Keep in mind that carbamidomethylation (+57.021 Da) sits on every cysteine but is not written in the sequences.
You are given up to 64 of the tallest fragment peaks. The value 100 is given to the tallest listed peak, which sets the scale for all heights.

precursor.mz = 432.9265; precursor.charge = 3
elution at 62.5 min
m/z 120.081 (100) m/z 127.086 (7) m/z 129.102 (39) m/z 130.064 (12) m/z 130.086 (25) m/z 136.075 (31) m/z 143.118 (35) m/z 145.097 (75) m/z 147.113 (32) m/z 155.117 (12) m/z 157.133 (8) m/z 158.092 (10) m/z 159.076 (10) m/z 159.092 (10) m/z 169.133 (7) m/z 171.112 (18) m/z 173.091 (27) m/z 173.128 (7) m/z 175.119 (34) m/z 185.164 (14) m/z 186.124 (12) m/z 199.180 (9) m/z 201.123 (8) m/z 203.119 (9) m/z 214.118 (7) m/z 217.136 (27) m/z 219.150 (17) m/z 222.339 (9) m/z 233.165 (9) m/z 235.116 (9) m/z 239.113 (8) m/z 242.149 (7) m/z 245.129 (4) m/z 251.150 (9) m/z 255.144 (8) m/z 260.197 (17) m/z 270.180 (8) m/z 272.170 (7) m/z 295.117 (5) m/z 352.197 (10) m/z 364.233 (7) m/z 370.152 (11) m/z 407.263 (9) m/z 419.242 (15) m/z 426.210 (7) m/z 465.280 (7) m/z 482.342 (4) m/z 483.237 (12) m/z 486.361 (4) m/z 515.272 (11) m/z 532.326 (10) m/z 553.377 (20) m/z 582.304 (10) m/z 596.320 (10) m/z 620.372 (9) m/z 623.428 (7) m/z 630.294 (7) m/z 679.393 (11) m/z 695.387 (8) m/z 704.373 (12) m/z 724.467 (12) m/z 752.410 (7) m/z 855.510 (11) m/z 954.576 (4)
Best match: TAGLVMTHLILK [0.99]
Chemical formula: C59H105N15O15S
Calculated monoisotopic mass: 1295.7635 Da
Precursor error: -4.5 ppm
Bonds covered: 8 of 11
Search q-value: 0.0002
Protein match: Condensin complex subunit 1 (Ncapd2, Q8K2Z4)
Location: 1101-1112
Organism: Mus musculus
Precursor neutral mass: 1295.758 Da
Residues the ladder does not order: T1-A2, G3-L4
Fragment ions: y1-H2O+ 129.102, y1-NH3+ 130.086, a2+ 145.097, y1+ 147.113, b2+ 173.091, AGL internal 242.149, y2+ 260.197, GLV internal 270.180, THL internal 352.197, HLI internal 364.233, MTH internal 370.152, THLI internal 465.280, MTHL internal 483.237, y4+ 486.361, y5+ 623.428, y6+ 724.467, y7+ 855.510, y8+ 954.576

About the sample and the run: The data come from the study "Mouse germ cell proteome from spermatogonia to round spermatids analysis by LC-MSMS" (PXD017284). The origin of the sample is Mus musculus. The sample: material: male germ cells; fraction: fraction 5. The proteins underwent trypsin digestion. Instrument used: Q Exactive HF. Fragmentation used: HCD.